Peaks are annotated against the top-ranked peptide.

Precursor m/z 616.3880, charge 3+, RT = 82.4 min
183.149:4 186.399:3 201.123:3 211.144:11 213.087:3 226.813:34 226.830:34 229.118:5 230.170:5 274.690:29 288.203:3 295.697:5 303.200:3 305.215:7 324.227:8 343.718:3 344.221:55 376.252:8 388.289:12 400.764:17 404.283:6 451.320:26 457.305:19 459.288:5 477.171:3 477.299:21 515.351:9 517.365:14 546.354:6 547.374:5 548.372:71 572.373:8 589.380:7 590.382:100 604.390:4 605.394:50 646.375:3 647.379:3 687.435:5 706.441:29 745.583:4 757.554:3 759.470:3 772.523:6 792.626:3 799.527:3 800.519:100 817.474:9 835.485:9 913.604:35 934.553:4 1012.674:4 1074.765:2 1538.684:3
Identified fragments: 183.149 is internal IP-CO | 201.123 is internal VE-CO | 211.144 is internal IP | 229.118 is internal VE | 274.690 is y2++ | 303.200 is y3++ | 305.215 is whole tag | 324.227 is internal IPL | 376.252 is b1 | 451.320 is y1 | 459.288 is b2-H2O | 477.299 is b2 | 548.372 is y2 | 572.373 is b3-H2O | 590.382 is b3 | 605.394 is y3 | 687.435 is b4 | 706.441 is y4 | 772.523 is a5 | 800.519 is b5 | 817.474 is y5-H2O | 835.485 is y5 | 913.604 is b6 | 934.553 is y6 | 1012.674 is b7
Best match: (+304.21)-ATIPLLVETGPK(+304.21), high
Chemical formula: C73[13C]14H149N15[15N]4O23 | Calculated monoisotopic mass: 1846.1425 Da | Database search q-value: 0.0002 | Measured neutral mass: 1846.142 Da | Residues the ladder does not order: none

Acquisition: Protein cleavage by trypsin. The instrument used was Orbitrap Fusion Lumos.